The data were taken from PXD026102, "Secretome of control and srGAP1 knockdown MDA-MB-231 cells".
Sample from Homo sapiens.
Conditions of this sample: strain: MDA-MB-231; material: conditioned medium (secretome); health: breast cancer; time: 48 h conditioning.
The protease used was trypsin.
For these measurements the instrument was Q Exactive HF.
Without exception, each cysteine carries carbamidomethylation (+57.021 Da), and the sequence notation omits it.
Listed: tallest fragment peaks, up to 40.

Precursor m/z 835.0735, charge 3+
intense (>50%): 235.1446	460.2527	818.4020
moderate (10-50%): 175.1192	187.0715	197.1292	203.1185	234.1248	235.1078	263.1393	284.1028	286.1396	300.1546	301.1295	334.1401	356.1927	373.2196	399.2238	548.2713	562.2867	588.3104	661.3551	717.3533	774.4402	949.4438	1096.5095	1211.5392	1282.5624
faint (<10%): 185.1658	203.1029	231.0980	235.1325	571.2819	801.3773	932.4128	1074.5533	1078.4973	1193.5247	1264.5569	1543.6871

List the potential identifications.
YVVGELIWNFADFMTEQSPTR
Match confidence: 99%
Other candidates: none close

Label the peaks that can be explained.
y(1) = 175.1192; internal GE = 187.0715; internal TE-CO = 203.1029; internal TE = 231.0980; a(2) = 235.1446; b(2) = 263.1393; internal VGE = 286.1396; internal GEL = 300.1546; internal WN = 301.1295; internal FAD = 334.1401; y(3)-NH3 = 356.1927; y(3) = 373.2196; internal VGEL = 399.2238; y(4) = 460.2527; b(5) = 548.2713; y(5)-NH3 = 571.2819; y(5) = 588.3104; b(6) = 661.3551; y(6) = 717.3533; b(7) = 774.4402; y(7)-NH3 = 801.3773; y(7) = 818.4020; y(8)-NH3 = 932.4128; y(8) = 949.4438; b(9) = 1074.5533; y(9)-H2O = 1078.4973; y(9) = 1096.5095; y(10)-H2O = 1193.5247; y(10) = 1211.5392; y(11)-H2O = 1264.5569; y(13) = 1543.6871

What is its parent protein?
Beta-glucuronidase (GUSB, P08236), residues 580 to 600.

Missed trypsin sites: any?
No missed sites.

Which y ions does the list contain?
y1, y3, y4, y5, y6, y7, y8, y9, y10 and y13.

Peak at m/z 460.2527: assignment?
The ion y(4) gives the peak at m/z 460.2527; it corresponds to the last 4 residues (SPTR), charge 1+.